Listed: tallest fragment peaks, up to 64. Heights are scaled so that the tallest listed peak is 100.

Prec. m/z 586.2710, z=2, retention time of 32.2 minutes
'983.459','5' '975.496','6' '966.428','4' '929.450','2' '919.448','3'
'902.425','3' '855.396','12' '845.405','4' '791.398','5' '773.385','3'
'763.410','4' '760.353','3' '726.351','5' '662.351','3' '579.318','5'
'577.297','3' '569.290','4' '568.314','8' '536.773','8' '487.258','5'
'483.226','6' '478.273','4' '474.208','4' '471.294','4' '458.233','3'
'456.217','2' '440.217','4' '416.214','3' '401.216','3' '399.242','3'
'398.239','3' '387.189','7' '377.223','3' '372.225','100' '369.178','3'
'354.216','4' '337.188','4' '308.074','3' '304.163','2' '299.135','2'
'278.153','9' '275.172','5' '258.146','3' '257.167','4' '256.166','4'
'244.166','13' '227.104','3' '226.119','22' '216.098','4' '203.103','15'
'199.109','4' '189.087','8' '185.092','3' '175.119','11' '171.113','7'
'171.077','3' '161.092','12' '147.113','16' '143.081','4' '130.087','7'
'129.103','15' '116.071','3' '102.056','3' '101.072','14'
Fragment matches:
ion	m/z
y1	147.113
y2	278.153
y3	377.223
y4	478.273
y5	579.318
y6	726.351
y7	855.396
y8	983.459
b2	189.087
y1-H2O	129.103
y1-NH3	130.087
y6-CH4SO	662.351
y7-CH4SO	791.398
y8-NH3	966.428
y8-H2O^2	483.226
b2-H2O	171.077
b3-H2O	299.135
a2	161.092
immonium Q	101.072
immonium E	102.056
Top hit: TSQEM(+15.99)TTVMK, 99%
Elemental formula: C46H82N12O19S2; Calculated monoisotopic mass: 1170.5261 Da; Backbone bonds with an ion: 8 of 9; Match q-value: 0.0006; Neutral mass: 1170.527 Da; Order not fixed by the main ion series: T1-S2

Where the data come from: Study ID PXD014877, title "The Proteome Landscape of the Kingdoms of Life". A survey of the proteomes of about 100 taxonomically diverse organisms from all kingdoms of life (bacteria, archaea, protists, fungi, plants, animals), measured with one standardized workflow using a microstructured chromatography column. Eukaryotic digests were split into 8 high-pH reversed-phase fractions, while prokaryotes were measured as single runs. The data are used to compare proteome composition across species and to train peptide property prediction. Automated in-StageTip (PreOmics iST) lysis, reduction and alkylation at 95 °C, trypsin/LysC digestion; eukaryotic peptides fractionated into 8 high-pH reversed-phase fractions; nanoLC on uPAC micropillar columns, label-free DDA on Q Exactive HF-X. Sample details: organism: Gallus gallus; fraction: high-pH fraction 7. Protease for the digest: trypsin. Note that fragmentation was by HCD.